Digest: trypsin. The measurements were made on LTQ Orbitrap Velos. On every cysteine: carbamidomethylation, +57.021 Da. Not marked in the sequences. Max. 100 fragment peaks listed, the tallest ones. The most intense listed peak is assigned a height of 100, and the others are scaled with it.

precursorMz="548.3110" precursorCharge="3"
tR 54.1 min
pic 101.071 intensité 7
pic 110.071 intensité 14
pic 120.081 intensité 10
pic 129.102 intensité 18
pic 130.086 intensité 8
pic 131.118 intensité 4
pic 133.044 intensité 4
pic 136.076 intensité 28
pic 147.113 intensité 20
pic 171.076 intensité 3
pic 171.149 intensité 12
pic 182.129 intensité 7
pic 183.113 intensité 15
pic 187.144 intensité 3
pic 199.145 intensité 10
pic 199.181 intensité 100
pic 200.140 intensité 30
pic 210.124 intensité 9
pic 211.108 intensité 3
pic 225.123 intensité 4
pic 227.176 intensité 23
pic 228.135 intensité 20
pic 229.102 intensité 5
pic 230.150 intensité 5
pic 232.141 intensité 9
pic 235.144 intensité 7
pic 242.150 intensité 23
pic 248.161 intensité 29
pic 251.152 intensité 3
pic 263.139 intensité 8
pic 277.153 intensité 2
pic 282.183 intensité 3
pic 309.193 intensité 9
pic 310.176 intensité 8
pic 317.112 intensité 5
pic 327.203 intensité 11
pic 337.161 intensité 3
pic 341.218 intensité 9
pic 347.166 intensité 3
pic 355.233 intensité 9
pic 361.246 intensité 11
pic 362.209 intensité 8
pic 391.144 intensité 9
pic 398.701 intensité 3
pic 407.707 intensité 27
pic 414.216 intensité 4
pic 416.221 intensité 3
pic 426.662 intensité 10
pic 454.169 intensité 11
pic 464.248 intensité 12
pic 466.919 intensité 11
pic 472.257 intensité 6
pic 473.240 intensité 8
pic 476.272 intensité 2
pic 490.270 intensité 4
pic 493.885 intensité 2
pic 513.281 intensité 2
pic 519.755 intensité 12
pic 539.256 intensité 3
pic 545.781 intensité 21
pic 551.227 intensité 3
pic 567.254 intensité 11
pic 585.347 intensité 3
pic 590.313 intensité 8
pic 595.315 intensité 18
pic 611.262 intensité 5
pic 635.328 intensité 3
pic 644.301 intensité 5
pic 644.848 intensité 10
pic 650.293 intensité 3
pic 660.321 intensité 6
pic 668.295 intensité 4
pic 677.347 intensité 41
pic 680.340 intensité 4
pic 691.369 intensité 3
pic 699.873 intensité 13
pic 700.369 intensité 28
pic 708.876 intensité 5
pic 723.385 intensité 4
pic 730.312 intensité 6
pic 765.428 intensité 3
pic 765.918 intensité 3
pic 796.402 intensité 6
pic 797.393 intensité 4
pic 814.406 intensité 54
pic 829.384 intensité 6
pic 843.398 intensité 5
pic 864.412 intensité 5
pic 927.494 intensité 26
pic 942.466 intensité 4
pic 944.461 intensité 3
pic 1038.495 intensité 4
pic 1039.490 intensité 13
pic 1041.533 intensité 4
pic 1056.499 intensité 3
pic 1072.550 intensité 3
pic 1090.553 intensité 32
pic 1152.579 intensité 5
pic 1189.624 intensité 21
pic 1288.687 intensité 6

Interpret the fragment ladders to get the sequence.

Precursor neutral mass is 1641.911 Da (m/z 548.3110, charge state 3+).

We read the y series from the C-terminus, starting from water plus a proton (19.018):
y1 147.113: +128.095 = K
y2 248.161: +101.048 = T
y3 361.246: +113.085 = L/I
y4 476.272: +115.026 = perhaps D
y5 590.313: +114.041 = N
y6 677.347: +87.034 = S
y7 814.406: +137.059 = H
y8 927.494: +113.088 = L/I
y9 1090.553: +163.059 = Y
y10 1189.624: +99.071 = V
y11 1288.687: +99.063 = V
Delta mass, final y ion to intact peptide (MH+): 354.23 = a stretch that the mass alone does not identify

b ladder, starting at 1.007 for a proton, read from the N-terminus:
b2 227.176: +226.169 = perhaps L/I + L/I
b3 355.233: +128.057 = Q

The steps fix <gap 226.169>QVVYLHSN<gap 115.026>LTK, where a mass stands for residues that they leave open. L is written for L/I.

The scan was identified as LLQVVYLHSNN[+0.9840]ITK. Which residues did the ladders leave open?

- LL: calculated 226.168, observed 226.169
- N[+0.9840]: calculated 115.027, observed 115.026
Total: 1641.909 Da calculated, 1641.911 Da from the precursor.

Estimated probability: 95%
Interpreted peaks: 101.071 -> Q immonium | 110.071 -> H immonium | 129.102 -> y1-18 | 130.086 -> y1-17 | 136.076 -> Y immonium | 147.113 -> y1 | 171.149 -> internal-VV-28 | 199.145 -> internal-VV | 199.181 -> a2 | 200.140 -> internal-QV-28 | 227.176 -> b2 | 228.135 -> internal-QV | 230.150 -> y2-18 | 235.144 -> internal-VY-28 | 242.150 -> internal-LQ | 248.161 -> y2 | 251.152 -> internal-LH | 263.139 -> internal-VY | 277.153 -> internal-YL | 317.112 -> internal-SNN[+0.9840] | 327.203 -> internal-QVV | 341.218 -> internal-LQV | 355.233 -> b3 | 361.246 -> y3 | 362.209 -> internal-VVY | 398.701 -> y7-18(2+) | 407.707 -> y7(2+) | 414.216 -> internal-YLH | 454.169 -> internal-HSNN[+0.9840] | 464.248 -> y8(2+) | 476.272 -> y4 | 490.270 -> internal-QVVY | 513.281 -> internal-VYLH | 545.781 -> y9(2+) | 590.313 -> y5 | 595.315 -> y10(2+) | 644.848 -> y11(2+) | 660.321 -> y6-17 | 677.347 -> y6 | 699.873 -> y12-18(2+) | 700.369 -> y12-17(2+) | 708.876 -> y12(2+) | 765.428 -> y13(2+) | 796.402 -> y7-18 | 814.406 -> y7 | 927.494 -> y8 | 1072.550 -> y9-18 | 1090.553 -> y9 | 1189.624 -> y10 | 1288.687 -> y11